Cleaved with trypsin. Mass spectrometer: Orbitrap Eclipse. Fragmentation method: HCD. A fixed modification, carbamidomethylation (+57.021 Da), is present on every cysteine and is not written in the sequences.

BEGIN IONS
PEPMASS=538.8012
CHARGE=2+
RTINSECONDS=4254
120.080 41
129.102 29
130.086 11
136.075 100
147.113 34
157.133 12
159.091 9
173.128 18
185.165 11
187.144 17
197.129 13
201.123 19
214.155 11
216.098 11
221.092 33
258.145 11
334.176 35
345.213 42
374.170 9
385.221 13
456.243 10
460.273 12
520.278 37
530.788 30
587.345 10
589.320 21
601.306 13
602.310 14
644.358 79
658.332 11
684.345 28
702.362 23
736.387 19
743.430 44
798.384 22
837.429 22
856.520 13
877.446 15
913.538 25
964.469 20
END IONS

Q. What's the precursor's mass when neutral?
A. In daltons, 1075.588, from (m/z − 1.00728) × 2.

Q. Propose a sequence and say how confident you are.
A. YGLVGLEPTK (confidence 0.99)

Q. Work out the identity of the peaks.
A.
129.102,y1-H2O
130.086,y1-NH3
136.075,immonium Y
147.113,y1
221.092,b2
334.176,b3
345.213,y3
456.243,y4-H2O
587.345,y5
644.358,y6
743.430,y7
856.520,y8
913.538,y9

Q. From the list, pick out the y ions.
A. y1, y3, y5, y6, y7, y8 and y9.